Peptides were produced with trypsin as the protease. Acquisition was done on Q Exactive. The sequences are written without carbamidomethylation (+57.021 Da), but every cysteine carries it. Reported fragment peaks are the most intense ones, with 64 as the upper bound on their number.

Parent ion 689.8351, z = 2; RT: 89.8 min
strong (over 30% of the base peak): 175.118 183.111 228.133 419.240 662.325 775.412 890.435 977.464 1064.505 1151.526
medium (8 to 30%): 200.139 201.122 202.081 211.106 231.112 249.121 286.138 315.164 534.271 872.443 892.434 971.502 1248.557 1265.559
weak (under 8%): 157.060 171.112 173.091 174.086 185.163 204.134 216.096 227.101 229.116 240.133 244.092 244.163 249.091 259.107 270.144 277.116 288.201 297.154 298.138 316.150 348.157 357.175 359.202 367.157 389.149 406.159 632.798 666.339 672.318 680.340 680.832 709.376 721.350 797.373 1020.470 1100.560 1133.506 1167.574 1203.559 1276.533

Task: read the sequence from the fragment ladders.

Since the precursor at m/z 689.8351 has charge 2+, its neutral mass is 1377.656 Da.

y ions read from the C-terminal end; the starting point is water plus a proton (19.018):
y1 175.118: +156.100 = R
y2 288.201: +113.083 = L/I
y3 419.240: +131.039 = M
y4 534.271: +115.031 = D
y5 662.325: +128.054 = Q
y6 775.412: +113.087 = L/I
y7 890.435: +115.023 = D
y8 977.464: +87.029 = S
y9 1064.505: +87.041 = S
y10 1151.526: +87.021 = S
y11 1265.559: +114.033 = N
Difference between MH+ and the last y ion: 113.10 = L/I

b ions: N-terminus first, starting mass one proton (1.007):
b2 228.133: +227.126 = a gap that could be A + R, or L/I + N, or Q + V
b3 315.164: +87.031 = S

For the matched peptide, INSSSDIQDMLR, the calculated mass is 1377.656 Da. The ladders do not distinguish L from I.

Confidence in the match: 99%
Peak identities:
m/z 174.09: int NS-28
m/z 175.12: y1
m/z 200.14: a2
m/z 201.12: int DI-28
m/z 202.08: int NS
m/z 211.11: b2-17
m/z 216.10: int QD-28
m/z 228.13: b2
m/z 229.12: int DI
m/z 244.09: int QD
m/z 288.20: y2
m/z 297.15: b3-18
m/z 298.14: b3-17
m/z 315.16: b3
m/z 316.15: int SDI
m/z 357.18: int DIQ
m/z 419.24: y3
m/z 534.27: y4
m/z 662.33: y5
m/z 680.83: p-18^2+
m/z 775.41: y6
m/z 890.44: y7
m/z 977.46: y8
m/z 1064.51: y9
m/z 1151.53: y10
m/z 1265.56: y11